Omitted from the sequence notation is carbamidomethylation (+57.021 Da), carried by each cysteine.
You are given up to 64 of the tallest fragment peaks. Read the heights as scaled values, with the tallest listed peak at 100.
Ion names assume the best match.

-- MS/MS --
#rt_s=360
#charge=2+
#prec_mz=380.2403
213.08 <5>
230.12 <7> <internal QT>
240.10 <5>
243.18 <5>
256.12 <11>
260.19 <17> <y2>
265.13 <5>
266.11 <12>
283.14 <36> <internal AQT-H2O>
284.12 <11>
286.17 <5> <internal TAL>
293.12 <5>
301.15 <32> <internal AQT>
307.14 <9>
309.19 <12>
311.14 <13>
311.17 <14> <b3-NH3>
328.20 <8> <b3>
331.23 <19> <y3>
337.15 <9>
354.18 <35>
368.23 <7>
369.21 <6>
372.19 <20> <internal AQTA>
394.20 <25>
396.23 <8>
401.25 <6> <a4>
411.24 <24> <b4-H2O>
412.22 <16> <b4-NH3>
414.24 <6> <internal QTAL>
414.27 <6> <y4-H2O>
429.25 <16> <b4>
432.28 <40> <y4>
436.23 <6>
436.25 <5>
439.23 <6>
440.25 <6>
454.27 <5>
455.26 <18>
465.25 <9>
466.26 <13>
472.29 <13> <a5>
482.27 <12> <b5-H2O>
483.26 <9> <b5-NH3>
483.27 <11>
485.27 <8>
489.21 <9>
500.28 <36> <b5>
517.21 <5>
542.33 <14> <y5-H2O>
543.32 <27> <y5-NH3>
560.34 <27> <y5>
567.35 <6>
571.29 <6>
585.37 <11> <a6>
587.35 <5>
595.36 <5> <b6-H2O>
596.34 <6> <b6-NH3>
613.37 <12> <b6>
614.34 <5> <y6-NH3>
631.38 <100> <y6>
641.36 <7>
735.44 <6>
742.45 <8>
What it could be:
  KAQTALK (very high)
PTMs: none
Elemental formula: C33H62N10O10
Theoretical neutral mass: 758.4650 Da
Matched intensity: 63%
Protein match: Large ribosomal subunit protein uL5 (rplE, B8H4E6)
Residues: 55-61
Protein's organism: Caulobacter vibrioides
Neutral mass: 758.466 Da
Residues the ladder does not order: none

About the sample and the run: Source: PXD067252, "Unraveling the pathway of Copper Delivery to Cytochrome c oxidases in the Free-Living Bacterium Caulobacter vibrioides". The biological material was derived from Caulobacter vibrioides NA1000. Experimental condition: strain: NA1000; material: whole cells. Digestion enzyme: trypsin. Data acquired on timsTOF Pro.